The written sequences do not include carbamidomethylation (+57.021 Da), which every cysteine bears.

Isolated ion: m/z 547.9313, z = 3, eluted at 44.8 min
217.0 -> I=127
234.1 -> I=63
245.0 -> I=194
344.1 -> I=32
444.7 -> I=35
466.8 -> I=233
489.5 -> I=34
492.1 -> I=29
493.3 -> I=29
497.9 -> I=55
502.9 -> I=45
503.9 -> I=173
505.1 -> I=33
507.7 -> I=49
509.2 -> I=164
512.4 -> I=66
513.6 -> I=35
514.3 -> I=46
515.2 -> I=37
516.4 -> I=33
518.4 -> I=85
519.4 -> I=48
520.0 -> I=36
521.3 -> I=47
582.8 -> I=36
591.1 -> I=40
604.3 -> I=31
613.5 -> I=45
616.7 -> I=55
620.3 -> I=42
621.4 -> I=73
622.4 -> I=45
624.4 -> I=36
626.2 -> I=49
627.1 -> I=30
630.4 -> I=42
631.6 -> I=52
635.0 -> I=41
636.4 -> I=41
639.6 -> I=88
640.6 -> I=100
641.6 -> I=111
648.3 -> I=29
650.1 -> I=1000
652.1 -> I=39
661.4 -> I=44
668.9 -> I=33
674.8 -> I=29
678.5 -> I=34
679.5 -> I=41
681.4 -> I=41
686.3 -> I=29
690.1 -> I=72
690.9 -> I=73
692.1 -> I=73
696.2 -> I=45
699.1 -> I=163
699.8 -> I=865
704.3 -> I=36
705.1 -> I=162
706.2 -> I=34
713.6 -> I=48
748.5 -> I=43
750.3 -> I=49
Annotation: a2 or y2-NH3 217.0; y2 234.1; b2 245.0; b3 344.1; y12 3+ 466.8; y4 492.1; y5 620.3; b11 2+ or y11-H2O 2+ 640.6; y11 2+ 650.1; y12 2+ 699.8; b12 2+ 705.1
Hits: {"DEVGSKFMQKEESK": 0.99}
Mods: none; Calculated mass: 1640.7716 Da; Precursor mass error: +0.3 ppm; Share of listed intensity explained: 50%; Protein's organism: Schizosaccharomyces pombe

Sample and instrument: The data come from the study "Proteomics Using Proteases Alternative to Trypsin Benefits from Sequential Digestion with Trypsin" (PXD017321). Material from Schizosaccharomyces pombe OY26 was analysed. Conditions of this sample: strain: oy26; material: whole cell lysate; extract: in-gel digest with AspN. Enzymatic digestion was performed using Asp-N. Tandem mass spectra were obtained on LTQ Orbitrap Elite by means of CID fragmentation. MS2 resolution: low (0.5 m/z tolerance).